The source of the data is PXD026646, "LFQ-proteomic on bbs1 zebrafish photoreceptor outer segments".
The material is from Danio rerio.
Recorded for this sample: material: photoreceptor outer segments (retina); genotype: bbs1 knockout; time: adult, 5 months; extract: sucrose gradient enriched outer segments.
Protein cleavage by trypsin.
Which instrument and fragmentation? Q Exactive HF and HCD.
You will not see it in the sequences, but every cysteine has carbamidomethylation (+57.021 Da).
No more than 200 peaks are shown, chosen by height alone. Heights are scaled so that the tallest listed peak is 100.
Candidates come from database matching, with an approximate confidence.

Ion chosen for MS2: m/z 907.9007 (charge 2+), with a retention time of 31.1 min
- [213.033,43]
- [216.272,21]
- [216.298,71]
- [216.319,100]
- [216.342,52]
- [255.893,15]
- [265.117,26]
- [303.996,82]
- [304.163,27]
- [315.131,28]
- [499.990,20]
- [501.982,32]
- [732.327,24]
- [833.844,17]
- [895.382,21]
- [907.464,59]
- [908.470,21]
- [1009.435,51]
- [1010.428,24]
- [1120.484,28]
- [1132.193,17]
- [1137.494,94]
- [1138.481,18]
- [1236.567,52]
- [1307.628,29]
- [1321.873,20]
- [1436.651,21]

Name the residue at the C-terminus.
R, arginine.

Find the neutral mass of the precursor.
With 1.00728 as the proton mass, (m/z − 1.00728) × 2 = 1813.787 Da.

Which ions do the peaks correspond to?
304.163 [y2], 732.327 [y6], 895.382 [y7], 1009.435 [y8], 1137.494 [y9], 1236.567 [y10], 1436.651 [y12], 265.117 [b2], 1120.484 [y9-NH3], 315.131 [int. NEA]

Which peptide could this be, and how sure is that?
- TYNEAVQNYNAQDER [99%]

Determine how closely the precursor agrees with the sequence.
The computed m/z is 907.9006; the error is therefore +0.1 ppm.

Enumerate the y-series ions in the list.
y2, y6, y7, y8, y9, y10 and y12.

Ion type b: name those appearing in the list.
b2.